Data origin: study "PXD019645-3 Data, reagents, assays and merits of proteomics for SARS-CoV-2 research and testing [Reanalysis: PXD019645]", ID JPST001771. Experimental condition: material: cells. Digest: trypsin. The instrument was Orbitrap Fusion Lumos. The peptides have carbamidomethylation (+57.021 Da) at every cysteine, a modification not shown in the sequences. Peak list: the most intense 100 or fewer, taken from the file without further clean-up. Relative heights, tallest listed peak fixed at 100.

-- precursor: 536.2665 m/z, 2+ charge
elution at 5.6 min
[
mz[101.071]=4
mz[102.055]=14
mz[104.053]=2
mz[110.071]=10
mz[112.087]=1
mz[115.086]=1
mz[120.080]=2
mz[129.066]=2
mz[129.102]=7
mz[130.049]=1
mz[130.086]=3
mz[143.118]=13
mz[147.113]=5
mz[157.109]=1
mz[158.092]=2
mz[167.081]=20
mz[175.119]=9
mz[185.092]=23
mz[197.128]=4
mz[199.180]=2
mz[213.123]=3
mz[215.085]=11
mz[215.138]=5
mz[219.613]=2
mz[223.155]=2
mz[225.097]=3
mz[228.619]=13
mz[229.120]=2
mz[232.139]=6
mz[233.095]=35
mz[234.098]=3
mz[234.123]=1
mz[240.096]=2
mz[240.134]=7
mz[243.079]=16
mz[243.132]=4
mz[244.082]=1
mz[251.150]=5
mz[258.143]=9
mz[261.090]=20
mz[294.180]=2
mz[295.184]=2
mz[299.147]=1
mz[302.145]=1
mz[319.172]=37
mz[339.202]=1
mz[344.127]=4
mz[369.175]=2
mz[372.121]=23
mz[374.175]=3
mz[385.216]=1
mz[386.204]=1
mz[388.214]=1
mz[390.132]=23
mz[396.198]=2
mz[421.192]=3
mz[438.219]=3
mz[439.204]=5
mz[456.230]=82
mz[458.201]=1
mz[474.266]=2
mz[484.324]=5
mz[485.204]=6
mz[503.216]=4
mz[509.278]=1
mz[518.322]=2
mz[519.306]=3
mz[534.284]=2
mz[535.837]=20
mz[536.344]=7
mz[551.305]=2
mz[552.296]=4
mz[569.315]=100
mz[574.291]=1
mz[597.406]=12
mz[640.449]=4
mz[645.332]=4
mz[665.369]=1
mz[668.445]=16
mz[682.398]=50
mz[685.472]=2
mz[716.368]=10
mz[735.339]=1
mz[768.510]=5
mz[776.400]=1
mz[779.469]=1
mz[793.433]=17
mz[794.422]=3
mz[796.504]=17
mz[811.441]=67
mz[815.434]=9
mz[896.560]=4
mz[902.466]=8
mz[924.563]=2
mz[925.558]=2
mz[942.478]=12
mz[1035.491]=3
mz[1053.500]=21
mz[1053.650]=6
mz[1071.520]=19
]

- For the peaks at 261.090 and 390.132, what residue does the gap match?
  The match is glutamate (E): gap 129.042, residue mass 129.043.

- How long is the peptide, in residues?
  9 amino acid residues.

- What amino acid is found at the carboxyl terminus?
  Arginine, written R.

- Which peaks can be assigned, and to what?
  {"175.119": "y1 +R", "232.139": "y2 +G", "319.172": "y3 +S", "456.230": "y4 +H", "228.619": "y4^2", "569.315": "y5 +L", "682.398": "y6 +I", "811.441": "y7 +E", "942.478": "y8 +M", "261.090": "b2 +EM", "390.132": "b3 +E", "503.216": "b4 +I", "157.109": "y1-H2O", "158.092": "y1-NH3", "302.145": "y3-NH3", "438.219": "y4-H2O", "439.204": "y4-NH3", "219.613": "y4-H2O^2", "551.305": "y5-H2O", "665.369": "y6-NH3", "793.433": "y7-H2O", "243.079": "b2-H2O", "372.121": "b3-H2O", "485.204": "b4-H2O", "102.055": "a1", "233.095": "a2", "1071.520": "p", "215.138": "internal-EI-CO", "223.155": "internal-LH-CO", "225.097": "internal-HS", "243.132": "internal-EI", "251.150": "internal-LH", "374.175": "internal-MEI", "104.053": "M immonium", "110.071": "H immonium", "112.087": "R-NH3 immonium", "229.120": "y4^2 M+1", "234.098": "a2 M+1", "244.082": "b2-H2O M+1"}

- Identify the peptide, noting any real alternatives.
  EMEILHSGR (secure)

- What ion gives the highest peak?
  At m/z 569.315: y5, corresponding to the last 5 residues (LHSGR), charge 1+.